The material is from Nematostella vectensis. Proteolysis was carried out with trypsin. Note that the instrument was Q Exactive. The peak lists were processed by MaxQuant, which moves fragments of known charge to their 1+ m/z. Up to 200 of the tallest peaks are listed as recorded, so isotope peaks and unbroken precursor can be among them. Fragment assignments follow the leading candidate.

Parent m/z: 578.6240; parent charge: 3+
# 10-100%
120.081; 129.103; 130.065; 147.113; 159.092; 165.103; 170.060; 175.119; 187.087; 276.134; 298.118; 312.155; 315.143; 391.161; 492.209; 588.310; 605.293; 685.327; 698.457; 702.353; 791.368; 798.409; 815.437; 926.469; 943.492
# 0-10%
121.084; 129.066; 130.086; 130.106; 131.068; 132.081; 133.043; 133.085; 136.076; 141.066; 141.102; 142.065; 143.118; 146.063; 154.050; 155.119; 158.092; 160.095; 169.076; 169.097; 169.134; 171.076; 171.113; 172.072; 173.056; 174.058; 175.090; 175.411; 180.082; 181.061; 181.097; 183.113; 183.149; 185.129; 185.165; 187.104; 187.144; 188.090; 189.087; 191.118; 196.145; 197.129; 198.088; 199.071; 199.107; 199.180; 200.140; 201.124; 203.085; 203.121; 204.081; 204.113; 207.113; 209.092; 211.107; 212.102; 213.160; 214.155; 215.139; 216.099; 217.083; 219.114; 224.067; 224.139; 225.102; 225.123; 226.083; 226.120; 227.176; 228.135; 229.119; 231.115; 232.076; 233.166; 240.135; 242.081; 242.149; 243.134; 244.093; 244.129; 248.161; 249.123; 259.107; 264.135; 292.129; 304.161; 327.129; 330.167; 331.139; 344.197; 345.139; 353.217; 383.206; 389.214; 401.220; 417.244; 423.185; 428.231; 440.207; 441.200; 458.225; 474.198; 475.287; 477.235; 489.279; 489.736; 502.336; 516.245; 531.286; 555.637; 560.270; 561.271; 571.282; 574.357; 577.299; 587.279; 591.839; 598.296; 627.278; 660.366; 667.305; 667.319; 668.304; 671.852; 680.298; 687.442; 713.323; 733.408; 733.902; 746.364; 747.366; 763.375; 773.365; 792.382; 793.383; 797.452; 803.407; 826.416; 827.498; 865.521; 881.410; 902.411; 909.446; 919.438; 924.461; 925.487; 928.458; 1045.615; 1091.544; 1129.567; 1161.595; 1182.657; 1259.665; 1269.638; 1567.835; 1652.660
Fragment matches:
175.119  y1 +R
304.161  y2 +E
417.244  y3 +L
531.286  y4 +N
588.310  y5 +G
702.353  y6 +N
815.437  y7 +L
943.492  y8 +Q
1129.567  y9 +W
276.134  b2 +FQ
391.161  b3 +D
492.209  b4 +T
605.293  b5 +L
791.368  b6 +W
919.438  b7 +Q
158.092  y1-NH3
571.282  y5-NH3
685.327  y6-NH3
798.409  y7-NH3
925.487  y8-H2O
926.469  y8-NH3
259.107  b2-NH3
474.198  b4-H2O
587.279  b5-H2O
773.365  b6-H2O
902.411  b7-NH3
577.299  a5
763.375  a6
172.072  int NG
187.144  int TL-CO
189.087  int DT-CO
197.129  int TL-H2O
199.071  int DT-H2O
200.140  int LN-CO
214.155  int QL-CO
215.139  int TL
216.099  int QD-CO
217.083  int DT
225.123  int LE-H2O
228.135  int LN
242.149  int QL
243.134  int LE
244.093  int QD
312.155  int DTL-H2O
315.143  int WQ
327.129  int QDT-H2O
330.167  int DTL
345.139  int QDT
383.206  int TLW-H2O
401.220  int TLW
428.231  int LWQ
458.225  int QDTL
516.245  int DTLW
120.081  imm. F
159.092  imm. W
121.084  imm. F isotope
160.095  imm. W isotope
Putative peptide: FQDTLWQLNGNLER (prob. 0.99)
Modifications: none
Formula: C77H116N22O24
Bonds covered: 12 of 13
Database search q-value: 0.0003
Organism: Nematostella vectensis
Precursor neutral mass: 1732.850 Da
Residues the ladder does not order: F1-Q2